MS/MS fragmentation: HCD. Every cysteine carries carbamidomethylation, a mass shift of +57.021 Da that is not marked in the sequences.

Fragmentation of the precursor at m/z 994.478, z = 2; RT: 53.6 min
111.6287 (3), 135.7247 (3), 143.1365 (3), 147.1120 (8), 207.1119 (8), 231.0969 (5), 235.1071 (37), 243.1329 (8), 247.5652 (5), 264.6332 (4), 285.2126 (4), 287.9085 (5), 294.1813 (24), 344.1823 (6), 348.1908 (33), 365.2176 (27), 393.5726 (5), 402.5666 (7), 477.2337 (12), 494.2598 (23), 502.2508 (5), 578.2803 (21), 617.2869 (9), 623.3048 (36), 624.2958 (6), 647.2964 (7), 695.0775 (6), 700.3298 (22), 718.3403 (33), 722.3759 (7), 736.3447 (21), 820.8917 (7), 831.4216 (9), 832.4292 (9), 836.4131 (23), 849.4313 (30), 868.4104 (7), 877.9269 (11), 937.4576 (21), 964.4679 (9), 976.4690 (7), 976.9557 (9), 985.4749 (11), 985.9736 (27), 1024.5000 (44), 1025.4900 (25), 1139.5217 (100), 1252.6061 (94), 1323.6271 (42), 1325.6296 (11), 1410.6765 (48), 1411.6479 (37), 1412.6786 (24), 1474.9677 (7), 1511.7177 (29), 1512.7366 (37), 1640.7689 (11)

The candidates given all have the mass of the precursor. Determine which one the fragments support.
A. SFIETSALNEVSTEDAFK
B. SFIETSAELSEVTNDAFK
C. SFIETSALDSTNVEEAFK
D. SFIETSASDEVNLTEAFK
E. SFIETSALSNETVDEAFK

Option C. The matched b and y ions number 17 for A, 14 for B, 23 for C, 15 for D and 17 for E.

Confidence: almost certain, 99%
Marked peaks:
1139.52 y10
1252.61 y11
1410.68 y13
1024.50 y9
1323.63 y12
235.11 b2
623.30 y5
348.19 b3
718.34 b7-H2O
849.43 b8
1511.72 y14
985.97 p-NH3^2
365.22 y3
294.18 y2
494.26 y4
836.41 y7
736.34 b7
578.28 b5
937.46 y8
477.23 b4
985.47 p-H2O^2
1640.77 y15
964.47 b9
832.43 b8-H2O isotope
831.42 b8-H2O
147.11 y1
243.13 IE internal
207.11 a2
647.30 b6-H2O
820.89 y15^2
868.41 y16-H2O^2
722.38 y6
344.18 IET internal
231.10 ET internal